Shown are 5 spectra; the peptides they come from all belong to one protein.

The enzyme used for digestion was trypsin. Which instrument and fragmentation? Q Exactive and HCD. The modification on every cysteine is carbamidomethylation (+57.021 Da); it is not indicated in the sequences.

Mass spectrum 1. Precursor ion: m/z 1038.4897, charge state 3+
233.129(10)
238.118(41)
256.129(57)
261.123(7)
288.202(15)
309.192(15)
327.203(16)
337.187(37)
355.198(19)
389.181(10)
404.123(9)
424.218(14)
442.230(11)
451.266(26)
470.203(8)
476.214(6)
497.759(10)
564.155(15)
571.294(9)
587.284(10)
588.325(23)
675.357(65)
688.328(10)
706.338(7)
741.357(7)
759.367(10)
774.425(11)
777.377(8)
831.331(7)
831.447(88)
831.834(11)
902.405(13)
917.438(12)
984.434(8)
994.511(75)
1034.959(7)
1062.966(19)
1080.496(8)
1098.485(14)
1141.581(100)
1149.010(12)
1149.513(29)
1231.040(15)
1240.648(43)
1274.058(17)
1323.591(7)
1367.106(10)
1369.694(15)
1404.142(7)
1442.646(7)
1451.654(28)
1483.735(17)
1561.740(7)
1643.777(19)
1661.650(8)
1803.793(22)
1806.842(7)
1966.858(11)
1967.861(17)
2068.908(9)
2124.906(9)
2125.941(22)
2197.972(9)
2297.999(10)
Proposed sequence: VIPASVSYTAGTYCCNEVFYGVSHYLR
How sure: 0.99
Competing matches: none in contention
Peaks accounted for:
ion	m/z
internal PAS-H2O	238.118
internal PAS	256.129
y2	288.202
internal PASV	355.198
internal CNE	404.123
internal PASVS	442.230
y3	451.266
y8²⁺	497.759
internal CCNE	564.155
y9²⁺	571.294
y4	588.325
y5	675.357
y6	774.425
y7	831.447
y14²⁺	902.405
y8	994.511
y17²⁺	1062.966
y18²⁺	1098.485
y9	1141.581
y19²⁺	1149.010
y19²⁺+i	1149.513
y10	1240.648
y21²⁺	1274.058
y22²⁺	1323.591
y23²⁺	1367.106
y11	1369.694
y25-NH3²⁺	1442.646
y12	1483.735
y13	1643.777
y14	1803.793
y15	1966.858
y15+i	1967.861

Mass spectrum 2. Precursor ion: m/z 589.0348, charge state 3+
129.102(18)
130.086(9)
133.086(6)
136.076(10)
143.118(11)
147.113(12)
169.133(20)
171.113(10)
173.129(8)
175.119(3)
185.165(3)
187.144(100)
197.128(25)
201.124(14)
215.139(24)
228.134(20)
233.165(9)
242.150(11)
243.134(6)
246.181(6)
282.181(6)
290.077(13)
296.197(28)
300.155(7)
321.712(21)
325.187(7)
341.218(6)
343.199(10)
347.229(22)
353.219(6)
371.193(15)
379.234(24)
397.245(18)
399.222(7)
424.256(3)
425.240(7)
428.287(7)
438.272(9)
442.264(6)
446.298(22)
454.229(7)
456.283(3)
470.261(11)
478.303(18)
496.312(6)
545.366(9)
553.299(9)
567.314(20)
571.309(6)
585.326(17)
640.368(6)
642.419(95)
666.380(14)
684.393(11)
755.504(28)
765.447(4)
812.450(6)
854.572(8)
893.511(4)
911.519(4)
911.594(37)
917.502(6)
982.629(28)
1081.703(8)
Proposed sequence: TIAGLEVVAGVLPVVTVK
How sure: 0.99
Competing matches: none in contention
Peaks accounted for:
ion	m/z
y1-H2O	129.102
y1-NH3	130.086
internal GL-CO	143.118
y1	147.113
internal GL	171.113
internal VT-CO	173.129
a2	187.144
b2-H2O	197.128
internal VT	201.124
b2	215.139
internal VAG	228.134
internal IAG	242.150
internal LE	243.134
y2	246.181
internal PVV	296.197
internal GLE	300.155
y6²⁺	321.712
b4-H2O	325.187
internal AGVL	341.218
b4	343.199
y3	347.229
internal AGLE	371.193
internal PVVT	397.245
internal GLEV	399.222
y4-H2O	428.287
b5-H2O	438.272
y4	446.298
b5	456.283
internal PVVTV	496.312
y5	545.366
b6-H2O	567.314
b6	585.326
y6	642.419
b7-H2O	666.380
b7	684.393
y7	755.504
b8-H2O	765.447
y8	854.572
b10-H2O	893.511
b10	911.519
y9	911.594
y10	982.629
y11	1081.703

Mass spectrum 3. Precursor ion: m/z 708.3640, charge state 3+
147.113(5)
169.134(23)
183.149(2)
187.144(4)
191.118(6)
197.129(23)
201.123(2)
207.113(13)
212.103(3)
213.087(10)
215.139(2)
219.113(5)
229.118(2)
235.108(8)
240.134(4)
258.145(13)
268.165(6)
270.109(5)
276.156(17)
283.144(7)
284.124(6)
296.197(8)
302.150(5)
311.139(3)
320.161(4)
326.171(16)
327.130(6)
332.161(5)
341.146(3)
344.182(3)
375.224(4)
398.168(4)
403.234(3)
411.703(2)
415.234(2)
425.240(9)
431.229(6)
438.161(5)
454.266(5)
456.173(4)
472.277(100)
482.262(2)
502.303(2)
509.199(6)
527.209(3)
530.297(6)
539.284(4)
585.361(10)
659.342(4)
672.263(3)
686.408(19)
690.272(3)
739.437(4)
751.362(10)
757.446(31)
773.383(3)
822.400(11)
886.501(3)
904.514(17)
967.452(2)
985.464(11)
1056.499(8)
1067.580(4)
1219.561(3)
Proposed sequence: YAPVVEGGPDAYFATIPVEK
How sure: 0.99
Competing matches: none in contention
Peaks accounted for:
ion	m/z
y1	147.113
internal PV-CO	169.134
internal TI-CO	187.144
internal FA-CO	191.118
internal PV	197.129
internal VE-CO	201.123
a2	207.113
internal GGP	212.103
internal PD	213.087
internal TI	215.139
internal FA	219.113
internal VE	229.118
b2	235.108
y2-H2O	258.145
internal APV	268.165
internal GPD	270.109
y2	276.156
internal YF-CO	283.144
internal PDA	284.124
internal PVV	296.197
internal FAT-H2O	302.150
internal YF	311.139
internal FAT	320.161
internal PVE	326.171
internal GGPD	327.130
b3	332.161
internal EGGP	341.146
y3	375.224
a4	403.234
internal PVVE	425.240
b4	431.229
y4-H2O	454.266
y4	472.277
internal PVVEG	482.262
a5	502.303
b5	530.297
internal PVVEGG	539.284
y5	585.361
b6	659.342
y6	686.408
y7-H2O	739.437
y7	757.446
b8	773.383
y8-H2O	886.501
y8	904.514
b10-H2O	967.452
b10	985.464
b11	1056.499
y9	1067.580
b12	1219.561

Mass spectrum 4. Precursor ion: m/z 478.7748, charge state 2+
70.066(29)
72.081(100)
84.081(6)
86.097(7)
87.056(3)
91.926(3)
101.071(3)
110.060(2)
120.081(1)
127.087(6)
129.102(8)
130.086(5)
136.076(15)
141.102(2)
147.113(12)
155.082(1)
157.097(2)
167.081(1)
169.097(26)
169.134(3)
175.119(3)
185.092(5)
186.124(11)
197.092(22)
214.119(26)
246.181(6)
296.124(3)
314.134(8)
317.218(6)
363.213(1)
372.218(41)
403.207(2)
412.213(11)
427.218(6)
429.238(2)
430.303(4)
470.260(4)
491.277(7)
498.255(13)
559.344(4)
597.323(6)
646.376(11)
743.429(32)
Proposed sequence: VNPSELAVK
How sure: 0.99
Competing matches: none in contention
Peaks accounted for:
ion	m/z
immonium P	70.066
immonium V	72.081
immonium K-NH3	84.081
immonium L/I	86.097
immonium N	87.056
y1-H2O	129.102
y1-NH3	130.086
y1	147.113
internal PS-CO	157.097
internal PS-H2O	167.081
internal PS	185.092
a2	186.124
b2-NH3	197.092
b2	214.119
y2	246.181
internal PSE-H2O	296.124
internal PSE	314.134
y3	317.218
y7-H2O²⁺	363.213
y7²⁺	372.218
internal PSEL	427.218
y8²⁺	429.238
y4	430.303
precursor-NH3²⁺	470.260
internal PSELA	498.255
y5	559.344
internal PSELAV	597.323
y6	646.376
y7	743.429

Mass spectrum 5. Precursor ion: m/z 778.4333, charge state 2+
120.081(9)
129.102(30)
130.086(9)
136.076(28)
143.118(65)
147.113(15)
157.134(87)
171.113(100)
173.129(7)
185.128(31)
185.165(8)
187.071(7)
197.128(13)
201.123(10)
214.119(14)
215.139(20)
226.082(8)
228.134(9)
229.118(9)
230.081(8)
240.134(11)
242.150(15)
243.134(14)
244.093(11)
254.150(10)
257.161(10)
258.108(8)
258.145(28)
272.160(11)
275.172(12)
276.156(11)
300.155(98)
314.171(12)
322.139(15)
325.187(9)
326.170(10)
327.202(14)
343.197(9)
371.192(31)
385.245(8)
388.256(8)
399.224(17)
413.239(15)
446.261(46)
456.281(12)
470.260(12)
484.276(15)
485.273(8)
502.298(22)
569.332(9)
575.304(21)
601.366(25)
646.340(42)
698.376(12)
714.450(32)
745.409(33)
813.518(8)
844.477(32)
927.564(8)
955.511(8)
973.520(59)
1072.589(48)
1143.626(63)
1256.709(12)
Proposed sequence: GLEIAVEVVAEGLEK
How sure: 0.99
Competing matches: none in contention
Peaks accounted for:
ion	m/z
y1-H2O	129.102
y1-NH3	130.086
a2	143.118
y1	147.113
internal IA-CO	157.134
b2	171.113
internal IA	185.128
internal EG	187.071
internal VE-CO	201.123
internal LE-CO	215.139
internal VE	229.118
internal LE	243.134
internal AEG	258.108
y2-H2O	258.145
a3	272.160
y2	276.156
b3	300.155
internal EIA	314.171
internal AEGL	371.192
a4	385.245
internal AVEV	399.224
b4	413.239
y4	446.261
a5	456.281
b5	484.276
y5	575.304
y6	646.340
y7	745.409
y8	844.477
y9-H2O	955.511
y9	973.520
y10	1072.589
y11	1143.626
y12	1256.709

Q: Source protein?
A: Pyrrolidone-carboxylate peptidase (pcp, B5Y5X6, Coprothermobacter proteolyticus).

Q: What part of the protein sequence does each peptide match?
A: VNPSELAVK (17-25), TIAGLEVVAGVLPVVTVK (31-48), YAPVVEGGPDAYFATIPVEK (101-120), VIPASVSYTAGTYCCNEVFYGVSHYLR (129-155), GLEIAVEVVAEGLEK (193-207).

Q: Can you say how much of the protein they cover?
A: Covered: 89 of 207 residues = 43%.